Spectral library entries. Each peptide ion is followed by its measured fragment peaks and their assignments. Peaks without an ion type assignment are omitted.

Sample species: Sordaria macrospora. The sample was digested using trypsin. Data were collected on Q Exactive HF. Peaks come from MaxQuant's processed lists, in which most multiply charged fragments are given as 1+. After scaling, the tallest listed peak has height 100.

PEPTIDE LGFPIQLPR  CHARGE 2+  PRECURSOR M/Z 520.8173
86.097/43 [imm(L/I)]; 120.081/100 [imm(F)]; 171.113/4 [b2]; 183.150/18 [PI-CO internal]; 211.146/10 [PI internal]
272.174/13 [y2]; 339.205/3 [PIQ internal]; 513.315/17 [y4]; 626.397/10 [y5]; 723.454/32 [y6]
Confidence in the match: 0.99